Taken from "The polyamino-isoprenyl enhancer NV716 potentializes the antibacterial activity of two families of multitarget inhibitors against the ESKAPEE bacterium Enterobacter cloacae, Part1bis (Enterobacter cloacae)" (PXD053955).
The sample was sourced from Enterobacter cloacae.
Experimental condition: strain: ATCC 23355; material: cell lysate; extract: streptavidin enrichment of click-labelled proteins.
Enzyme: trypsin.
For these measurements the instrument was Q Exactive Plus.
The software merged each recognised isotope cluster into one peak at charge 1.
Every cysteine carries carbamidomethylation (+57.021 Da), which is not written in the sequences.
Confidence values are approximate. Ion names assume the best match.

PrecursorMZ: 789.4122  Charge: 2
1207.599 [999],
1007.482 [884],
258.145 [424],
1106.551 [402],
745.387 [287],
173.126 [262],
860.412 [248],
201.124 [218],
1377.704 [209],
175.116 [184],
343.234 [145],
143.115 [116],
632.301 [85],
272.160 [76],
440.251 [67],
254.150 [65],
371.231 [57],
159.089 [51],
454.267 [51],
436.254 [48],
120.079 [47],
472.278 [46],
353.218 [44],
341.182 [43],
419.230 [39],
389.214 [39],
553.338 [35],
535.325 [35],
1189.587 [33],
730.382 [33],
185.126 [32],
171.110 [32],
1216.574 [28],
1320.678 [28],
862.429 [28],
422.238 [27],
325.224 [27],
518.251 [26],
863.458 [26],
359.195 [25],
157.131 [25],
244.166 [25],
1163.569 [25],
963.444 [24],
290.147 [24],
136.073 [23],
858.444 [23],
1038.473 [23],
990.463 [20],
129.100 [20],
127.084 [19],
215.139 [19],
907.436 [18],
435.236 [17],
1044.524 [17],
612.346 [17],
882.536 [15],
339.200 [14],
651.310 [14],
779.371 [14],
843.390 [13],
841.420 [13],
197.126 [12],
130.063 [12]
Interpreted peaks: {"y1 +R": 175.116, "y2 +D": 290.147, "y3 +V": 389.214, "y5 +NE": 632.301, "y6 +L": 745.387, "y7 +D": 860.412, "y8 +F": 1007.482, "y9 +V": 1106.551, "y10 +T": 1207.599, "y11 +I": 1320.678, "y12 +G": 1377.704, "b2 +SL": 201.124, "b3 +G": 258.145, "b4 +I": 371.231, "b5 +T": 472.278, "y7-NH3": 843.390, "y8-NH3": 990.463, "b4-H2O": 353.218, "b5-H2O": 454.267, "b6-H2O": 553.338, "a2": 173.126, "a4": 343.234, "int(IT)": 215.139, "int(GIT-H2O)": 254.150, "int(GIT)": 272.160, "immonium F": 120.079}
Likeliest peptide: SLGITVFDLNEVDR
How sure: 0.99
Formula: C69H112N18O24 | Calculated monoisotopic mass: 1576.8097 Da | Precursor mass error: +0.1 ppm | Share of listed intensity explained: 82% | Backbone bonds with an ion: 11 of 13 | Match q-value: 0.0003 | Species: Enterobacter cloacae | Measured neutral mass: 1576.810 Da